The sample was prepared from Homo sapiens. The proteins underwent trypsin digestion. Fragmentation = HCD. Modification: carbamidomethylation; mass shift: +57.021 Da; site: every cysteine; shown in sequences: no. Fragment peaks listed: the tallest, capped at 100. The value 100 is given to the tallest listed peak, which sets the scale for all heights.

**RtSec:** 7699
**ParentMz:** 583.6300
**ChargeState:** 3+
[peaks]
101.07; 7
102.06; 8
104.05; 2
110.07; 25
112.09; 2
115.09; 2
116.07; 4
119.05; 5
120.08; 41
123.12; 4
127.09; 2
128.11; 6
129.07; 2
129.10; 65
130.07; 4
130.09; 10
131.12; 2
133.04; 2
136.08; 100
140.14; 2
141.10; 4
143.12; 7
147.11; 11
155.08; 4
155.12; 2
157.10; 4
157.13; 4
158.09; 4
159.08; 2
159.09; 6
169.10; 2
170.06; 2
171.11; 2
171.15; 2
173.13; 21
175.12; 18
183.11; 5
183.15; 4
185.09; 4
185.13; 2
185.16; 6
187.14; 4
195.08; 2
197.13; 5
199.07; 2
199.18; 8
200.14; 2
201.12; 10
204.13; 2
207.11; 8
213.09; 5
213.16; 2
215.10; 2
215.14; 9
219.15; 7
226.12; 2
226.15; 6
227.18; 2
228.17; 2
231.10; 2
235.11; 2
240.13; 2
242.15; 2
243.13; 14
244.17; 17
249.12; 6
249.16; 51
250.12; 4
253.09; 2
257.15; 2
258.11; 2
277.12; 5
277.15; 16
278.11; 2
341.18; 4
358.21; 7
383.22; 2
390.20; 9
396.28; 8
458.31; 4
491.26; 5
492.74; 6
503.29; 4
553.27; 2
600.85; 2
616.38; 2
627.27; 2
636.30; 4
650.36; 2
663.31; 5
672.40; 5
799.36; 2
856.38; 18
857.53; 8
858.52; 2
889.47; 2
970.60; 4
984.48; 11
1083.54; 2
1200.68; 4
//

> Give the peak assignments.
* 147.11 = y1
* 244.17 = y2
* 358.21 = y3
* 636.30 = y5
* 799.36 = y6
* 856.38 = y7
* 984.48 = y8
* 492.74 = y8++
* 1083.54 = y9
* 277.15 = b2
* 129.10 = y1-H2O
* 130.09 = y1-NH3
* 226.15 = y2-H2O
* 341.18 = y3-NH3
* 249.16 = a2
* 215.14 = int. IE-CO
* 228.17 = int. VK
* 243.13 = int. IE
* 249.12 = int. EF-CO
* 277.12 = int. EF
* 553.27 = int. YIEF
* 102.06 = E immonium
* 120.08 = F immonium
* 136.08 = Y immonium

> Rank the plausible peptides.
#1 LYIEFVKGYYDNPK | 0.90

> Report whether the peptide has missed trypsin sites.
The missed-cleavage count is 1, with no cut after K7.

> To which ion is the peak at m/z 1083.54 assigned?
Peak at m/z 1083.54, assigned y9: the last 9 residues (VKGYYDNPK), charge 1+.